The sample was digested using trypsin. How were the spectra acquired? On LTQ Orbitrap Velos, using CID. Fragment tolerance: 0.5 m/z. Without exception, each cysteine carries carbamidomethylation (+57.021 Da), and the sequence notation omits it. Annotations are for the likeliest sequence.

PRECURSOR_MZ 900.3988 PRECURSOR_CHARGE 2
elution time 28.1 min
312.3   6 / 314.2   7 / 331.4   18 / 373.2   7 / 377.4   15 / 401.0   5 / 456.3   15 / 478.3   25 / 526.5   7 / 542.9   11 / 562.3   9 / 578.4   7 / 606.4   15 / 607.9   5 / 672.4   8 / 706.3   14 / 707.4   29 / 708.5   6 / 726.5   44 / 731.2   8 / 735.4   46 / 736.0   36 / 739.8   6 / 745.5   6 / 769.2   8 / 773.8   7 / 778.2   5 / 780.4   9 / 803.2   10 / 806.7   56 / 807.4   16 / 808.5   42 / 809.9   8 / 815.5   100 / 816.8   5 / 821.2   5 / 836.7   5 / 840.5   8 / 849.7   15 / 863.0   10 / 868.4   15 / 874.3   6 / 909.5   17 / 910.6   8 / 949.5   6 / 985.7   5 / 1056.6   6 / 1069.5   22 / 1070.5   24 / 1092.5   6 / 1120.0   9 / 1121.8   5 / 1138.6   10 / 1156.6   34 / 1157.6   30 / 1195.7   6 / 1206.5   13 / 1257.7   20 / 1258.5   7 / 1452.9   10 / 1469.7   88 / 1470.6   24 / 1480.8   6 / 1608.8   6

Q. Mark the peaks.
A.
b3-NH3	314.2
b3	331.4
y3	377.4
y4	478.3
y5	606.4
y6	707.4
y6 isotope	708.5
y13-H2O 2+	726.5
b7	731.2
y13 2+	735.4
y7	808.5
y14 2+	815.5
y15-H2O 2+	863.0
b8-NH3	874.3
y8	909.5
y8 isotope	910.6
y9	1069.5
y10-H2O	1138.6
y10	1156.6
y10 isotope	1157.6
y11	1257.7
y11 isotope	1258.5
y13	1469.7
y13 isotope	1470.6
b15-NH3	1608.8

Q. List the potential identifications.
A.
* GLCPDTSCTTTQTTTR (99%)

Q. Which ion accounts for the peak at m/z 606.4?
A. The peak at m/z 606.4 comes from y5, that is, the last 5 residues (QTTTR), charge 1+.

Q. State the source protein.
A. Protein MENT (C4H1orf56, A0A8D0XNL4), residues 266 to 281; the same sequence is also encoded elsewhere (other genes: 1).

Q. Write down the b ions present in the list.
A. b3 and b7.